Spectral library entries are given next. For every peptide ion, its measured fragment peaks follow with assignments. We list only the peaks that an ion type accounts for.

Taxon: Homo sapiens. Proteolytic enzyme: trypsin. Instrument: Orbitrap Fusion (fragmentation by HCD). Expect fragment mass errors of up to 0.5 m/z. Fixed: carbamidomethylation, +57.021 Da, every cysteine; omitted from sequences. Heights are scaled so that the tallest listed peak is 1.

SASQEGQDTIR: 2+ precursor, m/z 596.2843
[159.1, 0.509] [b2]
[175.1, 0.276] [y1]
[288.2, 0.254] [y2]
[389.2, 0.341] [y3]
[473.9, 0.248] [y8++]
[504.2, 0.649] [y4]
[689.3, 0.795] [y6]
[690.3, 0.333] [y6 M+1]
[818.4, 1.000] [y7]
[819.4, 0.399] [y7 M+1]
[946.4, 0.245] [y8]
[1033.5, 0.266] [y9]
Estimated probability: 0.99

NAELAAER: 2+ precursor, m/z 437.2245
[158.1, 0.739] [a2]
[169.1, 0.248] [b2-NH3]
[175.1, 0.687] [y1]
[186.1, 0.532] [b2]
[280.2, 0.146] [y5++]
[298.1, 0.180] [b3-NH3]
[304.2, 0.178] [y2]
[315.1, 0.344] [b3]
[375.2, 0.301] [y3]
[427.9, 0.622] [p-H2O++]
[446.2, 0.615] [y4]
[447.2, 0.216] [y4 M+1]
[559.3, 1.000] [y5]
[560.2, 0.331] [y5 M+1]
[670.3, 0.158] [y6-H2O]
[688.3, 0.700] [y6]
[689.4, 0.304] [y6 M+1]
[759.4, 0.130] [y7]
Estimated probability: 0.99